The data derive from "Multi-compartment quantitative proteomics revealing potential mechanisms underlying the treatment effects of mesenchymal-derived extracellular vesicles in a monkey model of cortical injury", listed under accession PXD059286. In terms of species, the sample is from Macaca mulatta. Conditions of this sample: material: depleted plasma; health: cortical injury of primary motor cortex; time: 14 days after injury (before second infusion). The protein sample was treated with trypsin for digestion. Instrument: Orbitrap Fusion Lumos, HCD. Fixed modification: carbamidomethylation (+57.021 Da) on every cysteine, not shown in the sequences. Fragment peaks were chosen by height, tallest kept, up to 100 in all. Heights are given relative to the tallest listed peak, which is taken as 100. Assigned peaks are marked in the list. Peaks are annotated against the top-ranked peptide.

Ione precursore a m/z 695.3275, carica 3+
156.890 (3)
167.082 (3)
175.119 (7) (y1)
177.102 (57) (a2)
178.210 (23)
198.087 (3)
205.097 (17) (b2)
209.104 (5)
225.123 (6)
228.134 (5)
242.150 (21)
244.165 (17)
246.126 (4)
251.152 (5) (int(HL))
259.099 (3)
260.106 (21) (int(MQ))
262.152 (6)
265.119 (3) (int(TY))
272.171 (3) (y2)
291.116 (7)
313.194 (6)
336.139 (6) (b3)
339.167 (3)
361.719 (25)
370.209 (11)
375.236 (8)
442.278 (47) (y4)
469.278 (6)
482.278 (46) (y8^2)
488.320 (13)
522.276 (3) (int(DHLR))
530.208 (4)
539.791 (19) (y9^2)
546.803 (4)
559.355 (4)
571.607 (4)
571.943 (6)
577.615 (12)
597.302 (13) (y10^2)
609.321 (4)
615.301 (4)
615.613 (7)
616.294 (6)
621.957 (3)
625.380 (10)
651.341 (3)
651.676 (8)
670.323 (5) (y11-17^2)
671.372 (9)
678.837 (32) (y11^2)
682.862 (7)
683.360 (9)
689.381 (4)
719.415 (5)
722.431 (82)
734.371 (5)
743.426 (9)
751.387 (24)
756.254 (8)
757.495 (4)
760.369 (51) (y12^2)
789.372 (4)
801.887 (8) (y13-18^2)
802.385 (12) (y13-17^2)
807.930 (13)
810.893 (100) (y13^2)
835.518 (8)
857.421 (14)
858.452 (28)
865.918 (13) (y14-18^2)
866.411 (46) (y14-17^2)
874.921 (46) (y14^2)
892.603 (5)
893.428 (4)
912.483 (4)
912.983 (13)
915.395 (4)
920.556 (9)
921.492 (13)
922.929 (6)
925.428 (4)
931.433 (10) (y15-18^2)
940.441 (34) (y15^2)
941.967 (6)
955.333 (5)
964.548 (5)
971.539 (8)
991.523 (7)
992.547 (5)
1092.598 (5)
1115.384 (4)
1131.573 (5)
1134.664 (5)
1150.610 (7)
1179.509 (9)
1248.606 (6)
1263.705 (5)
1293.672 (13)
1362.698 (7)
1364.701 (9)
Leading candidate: GFMQTYYDDHLRDLGPR
ID confidence: 99%
Not ruled out: none close
Chemical formula: C92H134N26O28S
Theoretical neutral mass: 2082.9582 Da
Observed mass: 2082.961 Da
Residues whose order the peaks leave open: G1-F2, H10-D13, L14-G15
Probable second peptide in the scan: LQQVLHAGSGPCLPHLLSR/3 at m/z 695.05, with b2 242.150, y2 262.152, b3 370.209, y3 375.236, b4 469.278, y4 488.320, y5 625.380, b6 719.415, y6 722.431, y7 835.518, y9 1092.598, y12 1293.672